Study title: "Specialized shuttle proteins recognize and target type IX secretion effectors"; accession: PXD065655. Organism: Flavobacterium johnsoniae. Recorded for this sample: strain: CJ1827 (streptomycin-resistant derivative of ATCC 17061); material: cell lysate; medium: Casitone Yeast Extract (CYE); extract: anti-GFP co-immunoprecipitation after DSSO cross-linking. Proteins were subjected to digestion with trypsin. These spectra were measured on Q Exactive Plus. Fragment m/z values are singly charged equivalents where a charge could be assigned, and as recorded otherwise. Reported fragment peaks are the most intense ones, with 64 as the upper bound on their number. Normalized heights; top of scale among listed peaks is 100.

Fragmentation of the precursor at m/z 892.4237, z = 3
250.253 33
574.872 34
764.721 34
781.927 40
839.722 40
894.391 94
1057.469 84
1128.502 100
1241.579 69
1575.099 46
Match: TSSYATGPANLGNSLIAYFNEND[Carbamidomethyl]AK - 20%; alternatively TSSYATGPANLGNSLIAYFNE[Carbamidomethyl]NDAK - 15%; alternatively another sequence or form - 65%
The peaks do not settle the modification site.
Peaks accounted for for the first candidate:
1128.502  y9
894.391  y7
1057.469  y8
1241.579  y10